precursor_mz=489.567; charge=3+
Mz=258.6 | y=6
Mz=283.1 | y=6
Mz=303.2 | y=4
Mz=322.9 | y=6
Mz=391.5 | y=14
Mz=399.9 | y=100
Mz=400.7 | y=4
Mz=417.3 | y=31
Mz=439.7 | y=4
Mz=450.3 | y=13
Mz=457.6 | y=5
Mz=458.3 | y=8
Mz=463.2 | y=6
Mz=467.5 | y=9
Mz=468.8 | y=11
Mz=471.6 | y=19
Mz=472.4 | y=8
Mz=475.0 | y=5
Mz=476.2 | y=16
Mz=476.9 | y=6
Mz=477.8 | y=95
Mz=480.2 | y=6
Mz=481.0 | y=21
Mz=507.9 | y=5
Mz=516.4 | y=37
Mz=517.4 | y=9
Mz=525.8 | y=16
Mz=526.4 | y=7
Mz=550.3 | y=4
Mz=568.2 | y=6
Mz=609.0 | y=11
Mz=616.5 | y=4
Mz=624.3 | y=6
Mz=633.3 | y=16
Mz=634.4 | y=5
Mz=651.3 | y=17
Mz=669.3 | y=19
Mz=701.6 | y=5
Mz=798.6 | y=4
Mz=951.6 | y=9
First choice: YSTESTPGQVNQR
Certainty: 99%
Modifications: none | Elemental formula: C60H95N19O24 | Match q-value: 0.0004 | Residues whose order the peaks leave open: Y1-S2, T3-S5, P7-G8, Q12-R13
Assignments:
Mz=258.6 | y=6 | annotation=y4^2+
Mz=283.1 | y=6 | annotation=?
Mz=303.2 | y=4 | annotation=y2
Mz=322.9 | y=6 | annotation=y5^2+
Mz=391.5 | y=14 | annotation=?
Mz=399.9 | y=100 | annotation=y7^2+
Mz=400.7 | y=4 | annotation=?
Mz=417.3 | y=31 | annotation=y3
Mz=439.7 | y=4 | annotation=?
Mz=450.3 | y=13 | annotation=y8^2+
Mz=457.6 | y=5 | annotation=?
Mz=458.3 | y=8 | annotation=?
Mz=463.2 | y=6 | annotation=b4-H2O
Mz=467.5 | y=9 | annotation=b9-H2O^2+
Mz=468.8 | y=11 | annotation=?
Mz=471.6 | y=19 | annotation=?
Mz=472.4 | y=8 | annotation=?
Mz=475.0 | y=5 | annotation=?
Mz=476.2 | y=16 | annotation=b9^2+
Mz=476.9 | y=6 | annotation=?
Mz=477.8 | y=95 | annotation=?
Mz=480.2 | y=6 | annotation=?
Mz=481.0 | y=21 | annotation=?
Mz=507.9 | y=5 | annotation=?
Mz=516.4 | y=37 | annotation=y4
Mz=517.4 | y=9 | annotation=y4 isotope
Mz=525.8 | y=16 | annotation=b10^2+
Mz=526.4 | y=7 | annotation=?
Mz=550.3 | y=4 | annotation=b5-H2O
Mz=568.2 | y=6 | annotation=b5
Mz=609.0 | y=11 | annotation=y11^2+
Mz=616.5 | y=4 | annotation=?
Mz=624.3 | y=6 | annotation=?
Mz=633.3 | y=16 | annotation=?
Mz=634.4 | y=5 | annotation=?
Mz=651.3 | y=17 | annotation=b6-H2O
Mz=669.3 | y=19 | annotation=b6
Mz=701.6 | y=5 | annotation=?
Mz=798.6 | y=4 | annotation=y7
Mz=951.6 | y=9 | annotation=?

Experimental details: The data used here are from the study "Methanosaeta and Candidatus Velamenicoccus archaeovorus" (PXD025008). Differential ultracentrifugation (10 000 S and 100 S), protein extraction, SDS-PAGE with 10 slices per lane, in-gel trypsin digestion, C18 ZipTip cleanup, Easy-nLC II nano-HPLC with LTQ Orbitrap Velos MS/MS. Sample details: run type: fraction series; organism: Methanosaeta and Candidatus Velamenicoccus archaeovorus (enrichment culture); material: cells; medium: methanogenic medium with limonene as carbon source; fraction: gel slice 10. The digest was prepared with trypsin. Spectra from LTQ Orbitrap Velos, fragmentation method CID. Fragments were measured at unit resolution, so match them within 0.5 m/z.